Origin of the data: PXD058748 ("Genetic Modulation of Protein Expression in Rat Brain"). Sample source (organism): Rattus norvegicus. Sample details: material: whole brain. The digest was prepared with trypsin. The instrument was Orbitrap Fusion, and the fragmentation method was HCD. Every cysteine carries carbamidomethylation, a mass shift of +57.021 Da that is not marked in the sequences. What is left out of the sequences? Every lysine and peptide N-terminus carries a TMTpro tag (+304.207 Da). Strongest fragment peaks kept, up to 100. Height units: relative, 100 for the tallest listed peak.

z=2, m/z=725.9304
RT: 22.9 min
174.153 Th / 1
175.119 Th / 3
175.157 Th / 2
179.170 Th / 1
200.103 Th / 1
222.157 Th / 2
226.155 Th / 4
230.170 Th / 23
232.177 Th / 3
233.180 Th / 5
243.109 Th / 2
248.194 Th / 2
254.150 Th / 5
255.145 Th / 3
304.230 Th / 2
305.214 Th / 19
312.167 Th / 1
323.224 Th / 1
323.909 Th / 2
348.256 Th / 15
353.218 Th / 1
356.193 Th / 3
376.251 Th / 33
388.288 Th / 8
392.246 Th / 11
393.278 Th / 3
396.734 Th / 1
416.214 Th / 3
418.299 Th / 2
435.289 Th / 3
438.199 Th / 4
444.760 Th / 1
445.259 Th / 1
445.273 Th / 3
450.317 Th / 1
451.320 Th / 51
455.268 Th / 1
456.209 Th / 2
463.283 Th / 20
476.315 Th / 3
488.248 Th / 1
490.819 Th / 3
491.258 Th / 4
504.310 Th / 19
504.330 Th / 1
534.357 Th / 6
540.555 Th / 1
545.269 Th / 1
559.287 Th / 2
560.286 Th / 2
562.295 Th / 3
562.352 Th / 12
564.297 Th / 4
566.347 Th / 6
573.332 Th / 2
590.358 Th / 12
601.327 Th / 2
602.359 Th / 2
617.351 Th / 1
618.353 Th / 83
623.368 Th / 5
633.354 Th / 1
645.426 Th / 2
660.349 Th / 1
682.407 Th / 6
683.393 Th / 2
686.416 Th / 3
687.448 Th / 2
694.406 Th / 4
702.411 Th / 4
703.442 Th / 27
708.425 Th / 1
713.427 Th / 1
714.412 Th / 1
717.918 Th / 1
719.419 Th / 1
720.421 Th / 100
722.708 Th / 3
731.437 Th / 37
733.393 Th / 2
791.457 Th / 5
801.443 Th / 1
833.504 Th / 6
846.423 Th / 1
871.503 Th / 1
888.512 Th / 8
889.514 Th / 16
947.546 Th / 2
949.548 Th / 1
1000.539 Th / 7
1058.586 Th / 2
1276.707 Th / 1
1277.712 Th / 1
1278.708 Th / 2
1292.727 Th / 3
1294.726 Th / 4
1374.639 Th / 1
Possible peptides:
#1 AQNIPGDK | confident, 99%
Mods: only the fixed ones
Elemental formula: C51[13C]14H109N13[15N]4O19
Precursor error: +1.8 ppm
Cleavages seen: 7 of 7
Precursor neutral mass: 1449.846 Da
Annotation:
internal QN 243.109
intact tag 305.214
a1 348.256
internal QNI 356.193
b1 376.251
y1 451.320
a2 476.315
b2 504.310
y2 566.347
a3 590.358
b3-NH3 601.327
b3 618.353
y3 623.368
y4-H2O 702.411
a4 703.442
b4-H2O 713.427
b4-NH3 714.412
y4 720.421
b4 731.437
y5 833.504
y6 947.546
b7 1000.539
y7-NH3 1058.586